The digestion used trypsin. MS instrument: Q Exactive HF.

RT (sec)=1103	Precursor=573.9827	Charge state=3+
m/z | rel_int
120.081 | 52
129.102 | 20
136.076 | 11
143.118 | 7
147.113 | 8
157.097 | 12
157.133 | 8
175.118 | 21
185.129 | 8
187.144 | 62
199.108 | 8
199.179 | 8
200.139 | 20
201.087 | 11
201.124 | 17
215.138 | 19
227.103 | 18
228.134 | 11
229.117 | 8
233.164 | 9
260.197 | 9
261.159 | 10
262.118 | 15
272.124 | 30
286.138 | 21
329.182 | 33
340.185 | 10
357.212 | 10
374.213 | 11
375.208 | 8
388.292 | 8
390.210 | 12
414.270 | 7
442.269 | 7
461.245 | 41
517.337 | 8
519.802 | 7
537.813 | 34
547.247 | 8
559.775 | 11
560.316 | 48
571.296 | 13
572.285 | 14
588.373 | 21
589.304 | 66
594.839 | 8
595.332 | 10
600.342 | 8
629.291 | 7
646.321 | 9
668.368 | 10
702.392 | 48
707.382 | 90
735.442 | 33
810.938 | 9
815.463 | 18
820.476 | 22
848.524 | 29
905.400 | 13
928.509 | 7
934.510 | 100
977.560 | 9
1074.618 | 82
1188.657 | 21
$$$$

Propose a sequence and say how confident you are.
VGDLFNPELFAEKLK 99%

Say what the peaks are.
- Imm-F, 120.081
- a2, 129.102
- y1, 147.113
- b2, 157.097
- y2, 260.197
- b3, 272.124
- internal GDL, 286.138
- internal AEK, 329.182
- internal PEL, 340.185
- y3, 388.292
- internal AEKL, 442.269
- y4, 517.337
- y9(2+), 537.813
- y5, 588.373
- y10(2+), 594.839
- b6-NH3, 629.291
- b6, 646.321
- y11(2+), 668.368
- y6, 735.442
- y14(2+), 810.938
- y7, 848.524
- y8, 977.560
- y9, 1074.618
- y10, 1188.657